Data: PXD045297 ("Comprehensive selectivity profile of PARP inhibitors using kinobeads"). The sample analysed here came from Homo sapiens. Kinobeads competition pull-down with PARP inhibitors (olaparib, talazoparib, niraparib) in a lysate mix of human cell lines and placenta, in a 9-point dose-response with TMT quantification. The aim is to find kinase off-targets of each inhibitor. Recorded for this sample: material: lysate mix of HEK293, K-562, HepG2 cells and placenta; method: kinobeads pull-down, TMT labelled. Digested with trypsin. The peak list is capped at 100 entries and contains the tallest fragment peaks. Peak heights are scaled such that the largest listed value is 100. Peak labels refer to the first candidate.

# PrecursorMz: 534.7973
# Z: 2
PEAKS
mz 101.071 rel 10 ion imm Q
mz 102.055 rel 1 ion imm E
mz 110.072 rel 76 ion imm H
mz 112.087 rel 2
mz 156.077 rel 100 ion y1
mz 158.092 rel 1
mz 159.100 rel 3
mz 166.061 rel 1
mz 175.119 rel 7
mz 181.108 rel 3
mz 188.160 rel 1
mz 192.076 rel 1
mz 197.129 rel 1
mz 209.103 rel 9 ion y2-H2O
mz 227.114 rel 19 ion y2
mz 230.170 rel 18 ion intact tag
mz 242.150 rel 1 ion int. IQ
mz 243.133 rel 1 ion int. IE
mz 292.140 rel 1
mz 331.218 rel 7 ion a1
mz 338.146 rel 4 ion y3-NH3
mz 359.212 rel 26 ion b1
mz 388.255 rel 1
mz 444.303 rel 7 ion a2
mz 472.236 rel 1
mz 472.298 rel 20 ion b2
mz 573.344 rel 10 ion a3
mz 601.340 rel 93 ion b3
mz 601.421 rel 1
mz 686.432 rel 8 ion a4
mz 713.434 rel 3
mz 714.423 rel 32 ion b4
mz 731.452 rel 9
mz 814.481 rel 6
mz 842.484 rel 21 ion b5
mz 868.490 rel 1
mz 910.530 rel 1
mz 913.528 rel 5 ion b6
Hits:
  [TMT6plex]-EIEIQAH | 99%
Mods: a TMT 6/10/11-plex tag on the N-terminus | Molecular formula: C44[13C]4H78N11[15N]O15 | Monoisotopic mass: 1067.5814 Da | Precursor neutral mass: 1067.580 Da | Termini: one end was not made by the enzyme | Stretches of unproven order: none